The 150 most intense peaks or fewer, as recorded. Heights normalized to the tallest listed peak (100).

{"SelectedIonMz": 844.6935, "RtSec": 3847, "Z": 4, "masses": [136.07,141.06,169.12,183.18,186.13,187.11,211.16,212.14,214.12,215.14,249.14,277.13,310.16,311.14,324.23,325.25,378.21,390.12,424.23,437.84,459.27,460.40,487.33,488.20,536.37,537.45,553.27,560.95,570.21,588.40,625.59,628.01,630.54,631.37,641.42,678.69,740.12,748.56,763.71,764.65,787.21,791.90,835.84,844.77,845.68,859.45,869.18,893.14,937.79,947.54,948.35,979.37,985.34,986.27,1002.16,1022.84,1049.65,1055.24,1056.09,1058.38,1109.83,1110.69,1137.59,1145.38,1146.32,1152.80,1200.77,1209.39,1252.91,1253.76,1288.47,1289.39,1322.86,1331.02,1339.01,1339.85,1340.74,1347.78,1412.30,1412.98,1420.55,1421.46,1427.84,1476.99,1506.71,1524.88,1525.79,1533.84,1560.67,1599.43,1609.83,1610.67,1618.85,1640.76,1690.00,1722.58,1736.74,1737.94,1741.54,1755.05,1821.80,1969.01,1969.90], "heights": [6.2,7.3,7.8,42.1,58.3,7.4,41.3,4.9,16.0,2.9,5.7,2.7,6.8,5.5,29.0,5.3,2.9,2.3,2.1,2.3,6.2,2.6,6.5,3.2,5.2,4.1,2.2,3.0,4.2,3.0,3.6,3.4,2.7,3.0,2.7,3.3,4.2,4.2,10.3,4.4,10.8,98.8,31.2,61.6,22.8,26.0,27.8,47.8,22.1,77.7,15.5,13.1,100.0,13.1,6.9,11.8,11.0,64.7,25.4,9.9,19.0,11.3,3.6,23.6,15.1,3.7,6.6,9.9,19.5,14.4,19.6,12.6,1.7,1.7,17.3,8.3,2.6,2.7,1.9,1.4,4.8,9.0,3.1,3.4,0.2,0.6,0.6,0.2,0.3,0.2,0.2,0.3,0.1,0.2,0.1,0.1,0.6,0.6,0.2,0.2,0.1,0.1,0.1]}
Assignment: NVPILYTASQACLQHPDVAAYKANRDLIYK
Conf.: confident
Close rivals: none in contention
Elemental formula: C152H239N41O44S; Calculated monoisotopic mass: 3374.7445 Da; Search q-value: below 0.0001; Source protein: Catenin alpha-1 (Ctnna1, P26231); Observed mass: 3374.745 Da
Peaks accounted for:
310.16 → y2
536.37 → y4
560.95 → y9(2+)
1524.88 → y13
937.79 → y16(2+)
625.59 → y16(3+)
1058.38 → y18(2+)
1109.83 → y19(2+)
740.12 → y19(3+)
1145.38 → y20(2+)
1209.39 → y21(2+)
1252.91 → y22(2+)
835.84 → y22(3+)
1288.47 → y23(2+)
859.45 → y23(3+)
1339.01 → y24(2+)
893.14 → y24(3+)
1476.99 → y26(2+)
1055.24 → y28(3+)
214.12 → b2
424.23 → b4
985.34 → b27(3+)
186.13 → a2
869.18 → y15(2+) or b16(2+)
947.54 → y25(3+) or b26(3+)
1022.84 → y27(3+) or b28(3+)
136.07 → imm Y
1525.79 → y13 13C

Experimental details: Sample: Mus musculus. Experimental condition: strain: TX1072 female embryonic stem cell line or derived clone; material: embryonic stem cell nuclear extract; extract: anti-FLAG immunoprecipitation, on-bead digest. Digestion was done with trypsin. Note that the data were acquired on Orbitrap Fusion with HCD fragmentation. Low-resolution MS/MS; allow 0.5 m/z on fragment masses.